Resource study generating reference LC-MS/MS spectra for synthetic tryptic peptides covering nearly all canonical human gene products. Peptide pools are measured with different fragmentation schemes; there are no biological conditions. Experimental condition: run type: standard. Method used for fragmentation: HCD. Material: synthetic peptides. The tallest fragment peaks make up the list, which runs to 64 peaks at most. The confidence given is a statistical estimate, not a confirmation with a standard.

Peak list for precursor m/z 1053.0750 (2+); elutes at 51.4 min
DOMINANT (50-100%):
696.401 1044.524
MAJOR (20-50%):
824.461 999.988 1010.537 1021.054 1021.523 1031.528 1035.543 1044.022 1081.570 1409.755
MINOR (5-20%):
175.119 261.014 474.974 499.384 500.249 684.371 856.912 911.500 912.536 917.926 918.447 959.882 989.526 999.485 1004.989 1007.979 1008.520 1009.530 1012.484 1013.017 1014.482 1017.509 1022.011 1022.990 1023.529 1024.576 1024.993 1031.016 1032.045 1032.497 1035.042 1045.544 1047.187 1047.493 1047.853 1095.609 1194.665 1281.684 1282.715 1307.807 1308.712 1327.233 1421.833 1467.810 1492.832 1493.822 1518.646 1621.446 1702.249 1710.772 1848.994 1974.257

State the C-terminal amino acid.
Arginine (R).

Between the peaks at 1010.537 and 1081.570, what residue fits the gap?
That is a gap of 71.033, so it matches alanine (A) (residue mass 71.037).

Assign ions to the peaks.
  175.119 y1 +R
  696.401 y6
  824.461 y7 +Q
  1010.537 y8 +W
  1081.570 y9 +A
  1194.665 y10 +L
  1492.832 y13 +ANI
  1848.994 y16 +QDL
  500.249 b4
  684.371 b6 +LA
  911.500 b8 +NI
  1024.576 b9 +L
  1095.609 b10 +A
  1281.684 b11 +W
  1409.755 b12 +Q

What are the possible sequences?
- KQQDLANILAWQPPEVVR, near certain, 99%

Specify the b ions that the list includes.
b4, b6, b8, b9, b10, b11 and b12.